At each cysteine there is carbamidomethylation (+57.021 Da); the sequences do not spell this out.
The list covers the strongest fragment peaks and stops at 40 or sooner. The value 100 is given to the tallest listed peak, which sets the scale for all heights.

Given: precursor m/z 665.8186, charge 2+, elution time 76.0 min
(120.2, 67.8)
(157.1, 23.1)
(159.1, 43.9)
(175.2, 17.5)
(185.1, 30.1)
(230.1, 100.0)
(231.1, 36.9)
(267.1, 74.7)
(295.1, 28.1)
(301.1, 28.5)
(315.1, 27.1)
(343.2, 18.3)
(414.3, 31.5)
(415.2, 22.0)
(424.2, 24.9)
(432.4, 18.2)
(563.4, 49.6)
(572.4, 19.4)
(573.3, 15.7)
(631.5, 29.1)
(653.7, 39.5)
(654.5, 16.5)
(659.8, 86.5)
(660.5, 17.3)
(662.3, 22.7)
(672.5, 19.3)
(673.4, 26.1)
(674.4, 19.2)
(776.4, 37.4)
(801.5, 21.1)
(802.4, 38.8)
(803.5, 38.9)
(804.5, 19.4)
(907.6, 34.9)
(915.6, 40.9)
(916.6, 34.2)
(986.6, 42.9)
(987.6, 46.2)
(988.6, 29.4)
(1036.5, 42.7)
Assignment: FFEMNVMSGIR
Match confidence: 0.99
Modified residues: none
Elemental formula: C59H91N15O16S2
Matched intensity: 29%
Backbone bonds with an ion: 7 of 10
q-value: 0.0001
Residues the ladder does not order: S8-I10
Assignments: 157.1 (y1-H2O), 175.2 (y1), 267.1 (a2), 295.1 (b2), 414.3 (y4-H2O), 424.2 (b3), 432.4 (y4), 563.4 (y5), 662.3 (y6), 776.4 (y7), 907.6 (y8), 1036.5 (y9)

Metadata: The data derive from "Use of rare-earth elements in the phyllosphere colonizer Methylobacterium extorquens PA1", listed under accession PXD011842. The sample is from Methylorubrum extorquens PA1. Conditions of this sample: strain: PA1; material: bacterial cells; setting: in planta (Arabidopsis thaliana phyllosphere). Proteins were digested with trypsin. MS instrument: Orbitrap Fusion | fragmentation: HCD. The fragment scans are low resolution (about ±0.5 m/z).